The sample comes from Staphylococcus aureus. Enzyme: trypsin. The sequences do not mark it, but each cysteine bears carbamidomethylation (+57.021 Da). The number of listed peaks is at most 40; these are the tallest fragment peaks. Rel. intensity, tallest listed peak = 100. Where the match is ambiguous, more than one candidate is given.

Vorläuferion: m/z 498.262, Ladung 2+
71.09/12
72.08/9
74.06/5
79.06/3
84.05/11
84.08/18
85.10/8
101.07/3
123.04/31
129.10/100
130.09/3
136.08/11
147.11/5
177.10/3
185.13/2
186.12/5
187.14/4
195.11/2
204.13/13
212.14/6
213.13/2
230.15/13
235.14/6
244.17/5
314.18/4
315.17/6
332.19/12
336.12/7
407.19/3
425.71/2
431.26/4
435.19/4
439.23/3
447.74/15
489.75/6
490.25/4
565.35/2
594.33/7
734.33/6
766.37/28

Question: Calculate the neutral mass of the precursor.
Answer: From (m/z − 1.00728) × 2 we get 994.509 Da.

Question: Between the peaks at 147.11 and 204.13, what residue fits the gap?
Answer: The gap is 57.02, which matches glycine (G), residue mass 57.02.

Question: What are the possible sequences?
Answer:
  TKGDYVQGK	99%

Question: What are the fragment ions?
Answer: Imm-V 72.08, a1 74.06, Imm-Q-NH3 84.05, Imm-K-NH3 84.08, Imm-Q 101.07, y1-H2O 129.10, y1-NH3 130.09, Imm-Y 136.08, y1 147.11, y2-H2O 186.12, y2 204.13, b2-H2O 212.14, b2-NH3 213.13, b2 230.15, y3-H2O 314.18, y3-NH3 315.17, y3 332.19, GDY internal 336.12, y4 431.26, GDYV internal 435.19, y8-NH3++ 439.23, y8++ 447.74, precursor-NH3++ 489.75, y5 594.33, y7 766.37

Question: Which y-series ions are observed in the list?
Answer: y1, y2, y3, y4, y5, y7 and y8.

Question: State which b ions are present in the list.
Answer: b2.